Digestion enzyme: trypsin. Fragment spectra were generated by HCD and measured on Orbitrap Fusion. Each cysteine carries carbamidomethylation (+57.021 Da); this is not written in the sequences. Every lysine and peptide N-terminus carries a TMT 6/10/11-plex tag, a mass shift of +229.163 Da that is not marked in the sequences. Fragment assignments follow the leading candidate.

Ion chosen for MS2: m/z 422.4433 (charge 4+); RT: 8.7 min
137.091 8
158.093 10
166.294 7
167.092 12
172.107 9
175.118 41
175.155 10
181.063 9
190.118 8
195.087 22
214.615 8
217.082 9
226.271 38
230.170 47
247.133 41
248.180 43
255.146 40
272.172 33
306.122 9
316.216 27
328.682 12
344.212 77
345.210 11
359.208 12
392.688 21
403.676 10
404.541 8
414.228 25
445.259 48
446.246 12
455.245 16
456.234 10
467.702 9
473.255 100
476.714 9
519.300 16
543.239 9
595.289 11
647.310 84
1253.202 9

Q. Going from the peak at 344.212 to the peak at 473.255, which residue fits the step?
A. The gap amounts to 129.043; the matching residue is glutamate (E) at residue mass 129.043.

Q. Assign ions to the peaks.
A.
* 175.118 = y1 +R
* 272.172 = y2 +P
* 359.208 = y3 +S
* 647.310 = y6 +SNS
* 392.688 = y7^2 +H
* 543.239 = y10^2 +DEG
* 344.212 = b1 +N
* 473.255 = b2 +E
* 158.093 = y1-17
* 255.146 = y2-17
* 214.615 = y4-18^2
* 476.714 = y9-18^2
* 455.245 = b2-18
* 456.234 = b2-17
* 316.216 = a1
* 445.259 = a2
* 167.092 = int(GH-28)
* 195.087 = int(GH)
* 230.170 = intact tag

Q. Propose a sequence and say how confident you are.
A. NEEDEGHSNSSPR (confident, 99%)

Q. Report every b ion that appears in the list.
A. b1 and b2.

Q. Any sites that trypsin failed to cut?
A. It has none.

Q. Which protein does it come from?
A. Heterogeneous nuclear ribonucleoprotein D0 (HNRNPD, Q14103), residues 73 to 85.